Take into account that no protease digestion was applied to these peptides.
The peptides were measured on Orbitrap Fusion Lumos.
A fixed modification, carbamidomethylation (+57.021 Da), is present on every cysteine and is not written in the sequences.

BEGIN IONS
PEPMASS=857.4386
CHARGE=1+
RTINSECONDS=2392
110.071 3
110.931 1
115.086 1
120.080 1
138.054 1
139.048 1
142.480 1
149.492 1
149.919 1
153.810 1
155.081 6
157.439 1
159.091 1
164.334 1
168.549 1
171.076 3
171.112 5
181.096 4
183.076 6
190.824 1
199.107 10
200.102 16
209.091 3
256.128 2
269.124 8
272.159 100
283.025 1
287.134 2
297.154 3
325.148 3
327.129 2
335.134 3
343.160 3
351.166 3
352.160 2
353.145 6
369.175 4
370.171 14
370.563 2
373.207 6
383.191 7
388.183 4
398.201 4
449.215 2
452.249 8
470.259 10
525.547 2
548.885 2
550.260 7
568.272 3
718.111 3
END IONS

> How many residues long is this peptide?
Number of residues: 9.

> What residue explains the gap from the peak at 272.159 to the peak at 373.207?
That is a gap of 101.048, so it matches threonine (T) (residue mass 101.048).

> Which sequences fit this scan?
#1 AQSTPTPGV: 99%

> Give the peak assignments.
int. PG: 155.081
int. TP-CO: 171.112
int. TP-H2O: 181.096
int. TP: 199.107
b2+: 200.102
int. TPG: 256.128
y3+: 272.159
b3+: 287.134
b4-H2O+: 370.171
y4+: 373.207
b4+: 388.183
y5-H2O+: 452.249
y5+: 470.259
b6-H2O+: 568.272